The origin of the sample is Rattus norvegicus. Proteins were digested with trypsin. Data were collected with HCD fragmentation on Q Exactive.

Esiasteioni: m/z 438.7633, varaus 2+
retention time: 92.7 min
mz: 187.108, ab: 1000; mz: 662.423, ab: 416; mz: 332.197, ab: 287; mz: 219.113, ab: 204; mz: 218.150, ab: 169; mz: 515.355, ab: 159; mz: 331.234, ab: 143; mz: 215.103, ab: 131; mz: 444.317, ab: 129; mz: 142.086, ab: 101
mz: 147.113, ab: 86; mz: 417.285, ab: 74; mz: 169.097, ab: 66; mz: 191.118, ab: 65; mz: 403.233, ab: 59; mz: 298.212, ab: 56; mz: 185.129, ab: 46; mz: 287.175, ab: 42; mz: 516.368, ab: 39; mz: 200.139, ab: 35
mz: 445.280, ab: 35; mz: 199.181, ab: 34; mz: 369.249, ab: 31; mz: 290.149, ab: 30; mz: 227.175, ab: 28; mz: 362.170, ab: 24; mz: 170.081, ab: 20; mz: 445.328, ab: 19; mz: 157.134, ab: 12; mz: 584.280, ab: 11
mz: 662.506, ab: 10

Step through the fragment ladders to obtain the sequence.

The precursor has m/z 438.7633 and charge 2+, which gives a neutral mass of 875.512 Da.

y ladder from the C-terminus, baseline water + proton = 19.018:
y1 147.113: +128.095 = K
y2 218.150: +71.037 = A
y3 331.234: +113.084 = L/I
y4 444.317: +113.083 = L/I
y5 515.355: +71.038 = A
y6 662.423: +147.068 = F
Last y ion to MH+: 214.10 = a gap (could be D + V, in either order)

b series, read from the N-terminus, beginning at a proton (1.007):
b2 215.103: +214.096 = a gap (could be D + V, in either order)
b3 362.170: +147.067 = F

Putting the steps together: {214.096}FALLAK. This is not a full sequence. Leu and Ile weigh the same, so both are written L.

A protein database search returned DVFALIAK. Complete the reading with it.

The gap of 214.096 is DV, calculated 214.095.
The whole peptide comes to 875.512 Da, against 875.512 measured.

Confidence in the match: secure
Assignments:
a2 187.11
y6 662.42
FAL internal 332.20
FA internal 219.11
y2 218.15
y5 515.36
y3 331.23
b2 215.10
y4 444.32
y1 147.11
FA-CO internal 191.12
ALI internal 298.21
AL internal 185.13
y2-H2O 200.14
FALI internal 445.28
LI-CO internal 199.18
ALIA internal 369.25
LI internal 227.18
b3 362.17
AL-CO internal 157.13